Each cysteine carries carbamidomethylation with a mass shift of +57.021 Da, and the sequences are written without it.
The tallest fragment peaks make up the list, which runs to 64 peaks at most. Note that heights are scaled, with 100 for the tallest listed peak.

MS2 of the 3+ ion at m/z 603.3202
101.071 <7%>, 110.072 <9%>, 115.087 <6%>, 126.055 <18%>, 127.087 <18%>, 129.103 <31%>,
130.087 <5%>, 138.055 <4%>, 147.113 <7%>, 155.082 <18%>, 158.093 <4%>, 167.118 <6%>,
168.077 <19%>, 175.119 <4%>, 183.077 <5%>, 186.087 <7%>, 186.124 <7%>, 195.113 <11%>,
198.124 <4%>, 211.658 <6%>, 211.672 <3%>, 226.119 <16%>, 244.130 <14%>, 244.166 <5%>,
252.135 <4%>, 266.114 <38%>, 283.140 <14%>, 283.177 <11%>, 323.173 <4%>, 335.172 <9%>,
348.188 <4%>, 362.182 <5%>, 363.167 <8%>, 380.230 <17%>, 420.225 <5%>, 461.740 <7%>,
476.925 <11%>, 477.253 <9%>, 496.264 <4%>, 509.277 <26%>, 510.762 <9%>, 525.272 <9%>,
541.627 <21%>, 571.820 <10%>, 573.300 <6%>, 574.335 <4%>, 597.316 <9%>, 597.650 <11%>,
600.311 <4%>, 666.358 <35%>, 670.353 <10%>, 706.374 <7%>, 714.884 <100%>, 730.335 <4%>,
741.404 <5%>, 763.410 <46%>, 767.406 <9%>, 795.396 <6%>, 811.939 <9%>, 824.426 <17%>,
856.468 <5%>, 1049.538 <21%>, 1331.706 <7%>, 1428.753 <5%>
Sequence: QGPPPPGKPQGPPPQGGSK [0.99]
Modifications: none
Chemical formula: C80H126N24O24
Theoretical neutral mass: 1806.9377 Da
Explained intensity: 81%
From protein: Basic salivary proline-rich protein 2 (PRB2, P02812)
Protein's organism: Homo sapiens
Observed mass: 1806.939 Da
Explained peaks: 101.071: a(1), 127.087: int(GP-28), 129.103: y(1)-18, 130.087: y(1)-17, 147.113: y(1), 155.082: int(GP), 158.093: a(2), 167.118: int(PP-28), 168.077: b(2)-18, 186.087: b(2), 186.124: int(GK), 195.113: int(PP), 198.124: int(PQ-28), 226.119: int(PQ), 252.135: int(GPP), 266.114: b(3)-17, 283.140: b(3), 283.177: int(PGK), 323.173: int(PPQ), 348.188: y(4), 362.182: b(4)-18, 363.167: b(4)-17, 380.230: int(PPGK), 420.225: b(9)-17^2, 509.277: y(16)^3, 525.272: y(11)^2, 541.627: y(17)^3, 573.300: y(6), 574.335: int(PPPPGK), 597.316: p-18^3, 597.650: p-17^3, 666.358: y(14)^2, 670.353: y(7), 706.374: y(15)-17^2, 714.884: y(15)^2, 741.404: b(8)-18, 763.410: y(16)^2, 767.406: y(8), 811.939: y(17)^2, 824.426: y(9), 856.468: b(9), 1049.538: y(11), 1331.706: y(14), 1428.753: y(15)

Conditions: organism=Homo sapiens. Conditions of this sample: material: stimulated saliva; extract: LysC and trypsin digest; method: nano-LC C18 reversed phase, Q Exactive HF, top12 DDA HCD. The fragments were produced by HCD.